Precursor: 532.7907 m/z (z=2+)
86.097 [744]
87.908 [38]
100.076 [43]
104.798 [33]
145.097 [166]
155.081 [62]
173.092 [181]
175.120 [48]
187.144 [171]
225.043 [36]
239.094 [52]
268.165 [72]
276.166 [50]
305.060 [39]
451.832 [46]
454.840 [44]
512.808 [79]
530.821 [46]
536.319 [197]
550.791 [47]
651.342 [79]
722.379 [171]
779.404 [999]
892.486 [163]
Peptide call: ATIGADFLTR (near certain)
PTMs: none
Formula: C47H77N13O15
Precursor mass error: +0.6 ppm
Explained intensity: 81%
Protein: Ras-related protein Rab7 (BJF96_g1443, A0A2J8D5X3)
Taxon: Verticillium dahliae
Neutral mass: 1063.567 Da
Order not shown by the fragments: A1-T2, F7-L8
Peak identities: 86.097 imm L/I; 145.097 a2; 155.081 b2-H2O; 173.092 b2; 175.120 y1; 268.165 b3-H2O; 276.166 y2; 536.319 y4; 651.342 y5; 722.379 y6; 779.404 y7; 892.486 y8

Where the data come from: Sample source (organism): Verticillium dahliae JR2. The sample: strain: JR2; material: mycelium; medium: potato dextrose medium; time: 72 h growth; extract: GFP-Trap affinity pull-down. The digest was prepared with trypsin. Data were collected on Q Exactive HF. Where isotope peaks gave a fragment's charge, it was converted to its singly charged m/z.